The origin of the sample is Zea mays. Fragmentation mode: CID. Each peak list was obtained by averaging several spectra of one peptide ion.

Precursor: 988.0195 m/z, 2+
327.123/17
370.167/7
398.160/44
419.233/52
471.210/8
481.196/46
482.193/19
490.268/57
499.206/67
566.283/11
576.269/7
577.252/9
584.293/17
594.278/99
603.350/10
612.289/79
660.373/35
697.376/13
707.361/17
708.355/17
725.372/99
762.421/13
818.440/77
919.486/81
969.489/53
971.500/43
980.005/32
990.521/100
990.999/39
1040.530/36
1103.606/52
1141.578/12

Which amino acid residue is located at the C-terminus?
That is arginine (R).

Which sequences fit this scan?
DPNATIIM[Oxidation]LATGTGIAPFR
Estimated confidence: near certain
Other contenders: none in contention

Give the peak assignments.
327.123 (b3) | 370.167 (a4) | 398.160 (b4) | 419.233 (y3) | 471.210 (a5) | 481.196 (b5-H2O) | 482.193 (b5-H2O M+1) | 490.268 (y4) | 499.206 (b5) | 584.293 (a6) | 594.278 (b6-H2O) | 603.350 (y5) | 612.289 (b6) | 660.373 (y6) | 697.376 (a7) | 707.361 (b7-H2O) | 725.372 (b7) | 818.440 (y8) | 919.486 (y9) | 990.521 (y10) | 1103.606 (y11)